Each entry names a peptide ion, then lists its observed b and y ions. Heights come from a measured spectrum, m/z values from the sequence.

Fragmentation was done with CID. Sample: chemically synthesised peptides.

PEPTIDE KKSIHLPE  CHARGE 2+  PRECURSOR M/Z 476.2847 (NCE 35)
148.060 9 y(1)
229.160 1 b(4)^2
245.113 1 y(2)
248.132 1 y(4)^2
257.197 2 b(2)
344.229 1 b(3)
348.190 1 y(6)^2
354.232 1 b(6)^2
358.197 1 y(3)
402.758 100 b(7)^2
412.237 2 y(7)^2
457.313 1 b(4)
495.256 1 y(4)
594.372 1 b(5)
608.340 1 y(5)
695.372 6 y(6)
707.456 1 b(6)
804.509 21 b(7)
823.467 2 y(7)

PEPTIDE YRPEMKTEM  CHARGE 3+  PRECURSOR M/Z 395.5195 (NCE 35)
150.058 13 y(1)
209.116 1 b(3)^2
273.637 8 b(4)^2
279.101 1 y(2)
320.146 19 y(5)^2
320.172 19 b(2)
339.157 5 b(5)^2
380.149 15 y(3)
403.205 1 b(6)^2
417.224 1 b(3)
433.193 24 y(7)^2
453.729 3 b(7)^2
508.244 10 y(4)
511.244 6 y(8)^2
518.250 100 b(8)^2
546.267 6 b(4)
639.284 5 y(5)
677.308 4 b(5)
768.327 1 y(6)
805.403 1 b(6)
865.379 1 y(7)

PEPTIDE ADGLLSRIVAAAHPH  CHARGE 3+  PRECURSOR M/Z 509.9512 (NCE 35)
156.077 1 y(1)
187.071 5 b(2)
195.598 1 y(3)^2
231.116 2 y(4)^2
244.093 7 b(3)
253.130 9 y(2)
266.635 5 y(5)^2
302.154 10 y(6)^2
351.688 9 y(7)^2
357.177 25 b(4)
357.201 25 b(7)^2
390.188 9 y(3)
408.230 3 y(8)^2
413.743 18 b(8)^2
461.226 18 y(4)
463.277 20 b(9)^2
470.261 8 b(5)
486.280 11 y(9)^2
498.795 13 b(10)^2
529.796 48 y(10)^2
532.263 28 y(5)
534.314 8 b(11)^2
557.293 2 b(6)
569.833 4 b(12)^2
586.338 100 y(11)^2
603.300 87 y(6)
638.362 13 b(13)^2
642.880 12 y(12)^2
671.391 86 y(13)^2
686.888 3 b(14)^2
702.368 18 y(7)
713.394 10 b(7)
728.905 14 y(14)^2
815.452 2 y(8)
826.478 24 b(8)
925.547 6 b(9)
996.584 2 b(10)
1067.621 1 b(11)
1138.658 1 b(12)
1275.717 1 b(13)

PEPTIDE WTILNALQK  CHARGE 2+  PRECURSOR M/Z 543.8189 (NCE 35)
275.171 5 y(2)
287.171 1 y(5)^2
288.134 23 b(2)
343.713 1 y(6)^2
388.255 7 y(3)
400.255 4 y(7)^2
401.218 5 b(3)
450.779 1 y(8)^2
459.293 12 y(4)
514.302 10 b(4)
573.336 39 y(5)
628.345 2 b(5)
686.420 54 y(6)
699.382 2 b(6)
799.504 100 y(7)
812.466 2 b(7)
900.551 12 y(8)
940.525 6 b(8)

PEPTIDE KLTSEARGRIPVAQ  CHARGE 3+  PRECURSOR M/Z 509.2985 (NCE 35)
147.076 2 y(1)
172.121 1 b(3)^2
218.114 1 y(2)
242.186 2 b(2)
280.158 1 b(5)^2
317.182 1 y(3)
342.214 1 y(6)^2
343.234 1 b(3)
393.727 1 b(7)^2
414.235 1 y(4)
422.238 1 b(8)^2
430.266 1 b(4)
448.775 1 y(8)^2
484.293 53 y(9)^2
500.288 22 b(9)^2
527.319 1 y(5)
548.815 1 y(10)^2
556.830 1 b(10)^2
559.309 5 b(5)
592.331 7 y(11)^2
605.357 1 b(11)^2
630.346 2 b(6)
642.855 72 y(12)^2
654.891 3 b(12)^2
683.420 1 y(6)
690.410 25 b(13)^2
699.397 100 y(13)^2
740.441 1 y(7)
786.447 1 b(7)
843.468 1 b(8)
967.580 1 y(9)
1096.622 1 y(10)
1112.653 1 b(10)
1183.654 1 y(11)

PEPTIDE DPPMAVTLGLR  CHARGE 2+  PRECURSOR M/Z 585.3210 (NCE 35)
175.119 2 y(1)
213.087 10 b(2)
280.182 1 y(5)^2
288.203 4 y(2)
310.140 8 b(3)
345.224 19 y(3)
365.235 2 y(7)^2
441.180 12 b(4)
458.309 12 y(4)
479.281 100 y(9)^2
512.217 19 b(5)
527.807 46 y(10)^2
559.356 43 y(5)
611.286 21 b(6)
658.425 31 y(6)
712.333 7 b(7)
729.462 33 y(7)
825.417 17 b(8)
860.502 14 y(8)
882.439 5 b(9)
957.555 79 y(9)
995.523 5 b(10)
1054.608 1 y(10)

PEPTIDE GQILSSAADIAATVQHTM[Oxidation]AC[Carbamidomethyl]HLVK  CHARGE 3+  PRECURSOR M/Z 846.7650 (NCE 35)
299.171 14 b(3)
328.681 2 y(5)^2
359.265 1 y(3)
412.255 11 b(4)
488.241 3 y(8)^2
496.324 1 y(4)
499.287 10 b(5)
556.771 6 y(9)^2
586.320 10 b(6)
656.355 3 y(5)
657.357 12 b(7)
670.334 11 y(11)^2
720.858 10 y(12)^2
727.392 2 y(6)
728.394 6 b(8)
756.377 17 y(13)^2
782.410 28 b(16)^2
791.895 28 y(14)^2
874.427 6 y(7)
905.951 45 y(16)^2
906.451 45 b(18)^2
941.970 84 b(19)^2
956.505 7 b(10)
975.475 9 y(8)
1020.504 100 y(19)^2
1027.542 4 b(11)
1090.515 6 b(21)^2
1098.579 4 b(12)
1112.534 4 y(9)
1199.627 1 b(13)
1240.593 2 y(10)
1298.695 1 b(14)
1440.709 3 y(12)
1511.746 1 y(13)
1563.812 1 b(16)

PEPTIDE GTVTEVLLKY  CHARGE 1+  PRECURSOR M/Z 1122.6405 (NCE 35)
359.193 2 b(4)
423.260 11 y(3)
488.235 9 b(5)
536.344 39 y(4)
587.304 30 b(6)
635.413 22 y(5)
700.388 87 b(7)
764.455 6 y(6)
813.472 100 b(8)
865.503 12 y(7)
941.567 20 b(9)
964.571 3 y(8)
1065.619 1 y(9)